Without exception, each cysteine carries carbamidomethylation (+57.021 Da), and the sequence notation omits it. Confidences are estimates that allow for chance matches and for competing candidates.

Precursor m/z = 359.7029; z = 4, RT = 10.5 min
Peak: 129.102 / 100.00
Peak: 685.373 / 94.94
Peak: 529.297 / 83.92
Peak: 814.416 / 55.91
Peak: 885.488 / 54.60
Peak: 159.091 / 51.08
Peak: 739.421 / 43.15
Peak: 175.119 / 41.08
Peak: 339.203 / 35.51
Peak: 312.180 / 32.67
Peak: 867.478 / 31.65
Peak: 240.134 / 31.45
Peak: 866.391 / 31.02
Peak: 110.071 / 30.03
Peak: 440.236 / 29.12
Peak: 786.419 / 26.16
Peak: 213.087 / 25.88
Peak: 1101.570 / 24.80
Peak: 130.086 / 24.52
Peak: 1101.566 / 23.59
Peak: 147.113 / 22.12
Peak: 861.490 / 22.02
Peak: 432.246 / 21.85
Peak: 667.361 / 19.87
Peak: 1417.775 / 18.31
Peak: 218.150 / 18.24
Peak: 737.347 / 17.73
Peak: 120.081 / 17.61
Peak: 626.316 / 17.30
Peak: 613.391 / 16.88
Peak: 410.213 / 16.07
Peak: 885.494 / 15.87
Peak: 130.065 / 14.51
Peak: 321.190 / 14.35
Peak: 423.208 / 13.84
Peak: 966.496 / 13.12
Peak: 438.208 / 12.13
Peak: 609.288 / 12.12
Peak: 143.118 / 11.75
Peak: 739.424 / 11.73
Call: EKVLGKDHPDVAK
Match probability: 0.90
PTMs: none
Molecular formula: C63H106N18O20
Mass error: -0.4 ppm
Bond coverage: 5 of 12
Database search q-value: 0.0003
Protein match: Kinesin light chain 1 (KLC1, Q07866)
Organism: Homo sapiens
Fragment annotation: 110.07 [imm. H]; 129.10 [y1-H2O]; 130.09 [y1-NH3]; 147.11 [y1]; 218.15 [y2]; 240.13 [b2-H2O]; 339.20 [b3-H2O]; 432.25 [y4]; 438.21 [internal GKDH]; 529.30 [y5]; 966.50 [y9]; 1101.57 [b10-H2O]

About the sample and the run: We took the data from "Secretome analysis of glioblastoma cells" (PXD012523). The sample was obtained from Homo sapiens. Recorded for this sample: strain: LN308 glioblastoma cell line; material: conditioned medium (secretome); medium: serum-free DMEM; extract: ethanol-precipitated proteins, tryptic digest. The digestion used trypsin. Analysis was carried out on Q Exactive.